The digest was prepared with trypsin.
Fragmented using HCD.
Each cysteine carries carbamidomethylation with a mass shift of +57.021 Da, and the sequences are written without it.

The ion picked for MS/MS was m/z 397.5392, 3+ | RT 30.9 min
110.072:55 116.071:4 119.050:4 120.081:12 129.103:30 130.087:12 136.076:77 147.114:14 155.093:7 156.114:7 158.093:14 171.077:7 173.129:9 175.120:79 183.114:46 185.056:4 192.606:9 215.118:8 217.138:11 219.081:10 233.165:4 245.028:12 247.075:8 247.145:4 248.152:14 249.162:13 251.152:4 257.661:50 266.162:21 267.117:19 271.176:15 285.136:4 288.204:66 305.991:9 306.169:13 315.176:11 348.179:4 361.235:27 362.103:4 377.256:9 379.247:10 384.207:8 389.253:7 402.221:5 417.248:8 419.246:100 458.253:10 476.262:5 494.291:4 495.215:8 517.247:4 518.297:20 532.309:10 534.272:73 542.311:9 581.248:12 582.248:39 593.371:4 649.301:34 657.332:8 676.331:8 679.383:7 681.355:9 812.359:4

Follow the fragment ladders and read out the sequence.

Charge 3+ and m/z 397.5392 put the neutral mass of the precursor at 1189.596 Da.

y ladder as read from the C-terminus, with water plus a proton (19.018) as the base:
y1 175.120: +156.102 = R
y2 288.204: +113.084 = L/I
y3 419.246: +131.042 = M
y4 534.272: +115.026 = D
y5 649.301: +115.029 = D
y6 812.359: +163.058 = Y
From the last y ion to the intact peptide (MH+): 378.24 = unidentified residues

For the b series, read from the N-terminus and start from a proton (1.007):
b2 266.162: +265.155 = a mass that would fit H + K
b3 379.247: +113.085 = L/I
b4 542.311: +163.064 = Y
b5 657.332: +115.021 = D

The steps fix [265.155 Da]LYDDMLR, where a mass stands for residues that they leave open. L = Leu or Ile.

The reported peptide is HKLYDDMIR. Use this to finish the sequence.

HK weighs 265.154, for the gap of 265.155.
Whole peptide: calculated 1189.591 Da, measured 1189.596.

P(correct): 0.99
Explained peaks:
y1	175.120
y2	288.204
y3	419.246
y4	534.272
y5	649.301
y6	812.359
b2	266.162
b3	379.247
b4	542.311
b5	657.332
y1-NH3	158.093
y2-NH3	271.176
y3-NH3	402.221
y4-NH3	517.247
b2-H2O	248.152
b3-H2O	361.235
DM-CO internal	219.081
DM internal	247.075
DDM internal	362.103
immonium H	110.072
immonium Y	136.076